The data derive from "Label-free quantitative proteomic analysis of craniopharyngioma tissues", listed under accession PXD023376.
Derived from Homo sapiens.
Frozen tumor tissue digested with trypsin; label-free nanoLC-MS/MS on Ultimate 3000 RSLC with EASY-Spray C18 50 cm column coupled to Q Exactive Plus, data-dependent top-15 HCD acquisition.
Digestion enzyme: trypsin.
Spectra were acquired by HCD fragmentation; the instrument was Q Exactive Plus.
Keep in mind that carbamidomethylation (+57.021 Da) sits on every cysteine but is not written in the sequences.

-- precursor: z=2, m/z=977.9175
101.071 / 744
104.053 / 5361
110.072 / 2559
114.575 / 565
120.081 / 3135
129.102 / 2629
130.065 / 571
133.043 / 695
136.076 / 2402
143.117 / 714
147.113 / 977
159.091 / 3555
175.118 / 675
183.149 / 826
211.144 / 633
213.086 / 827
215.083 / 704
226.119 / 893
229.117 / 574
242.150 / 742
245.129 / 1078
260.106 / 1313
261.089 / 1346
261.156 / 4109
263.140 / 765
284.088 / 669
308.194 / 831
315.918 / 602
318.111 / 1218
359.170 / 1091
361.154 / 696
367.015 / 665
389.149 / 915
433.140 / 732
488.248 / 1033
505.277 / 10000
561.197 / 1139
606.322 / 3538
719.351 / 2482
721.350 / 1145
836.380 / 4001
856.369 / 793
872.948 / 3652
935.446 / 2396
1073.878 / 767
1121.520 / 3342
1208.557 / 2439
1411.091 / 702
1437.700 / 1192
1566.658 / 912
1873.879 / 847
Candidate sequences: {"AGMEGDWSWVDDTPFNK": "99%"}
Modifications: none
Theoretical neutral mass: 1953.8203 Da
Cleavages seen: 12 of 16
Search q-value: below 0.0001
Source protein: C-type lectin domain family 4 member K (CD207, Q9UJ71)
Organism: Homo sapiens
Ions assigned: a2 101.071; imm. M 104.053; imm. F 120.081; y1-18 129.102; y1 147.113; imm. W 159.091; PF internal 245.129; b3 260.106; ME internal 261.089; y2 261.156; GME internal 318.111; PFN internal 359.170; a4 361.154; b4 389.149; MEGD internal 433.140; y4-17 488.248; y4 505.277; b6 561.197; y5 606.322; y6 721.350; y7 836.380; y8 935.446; y9 1121.520; y10 1208.557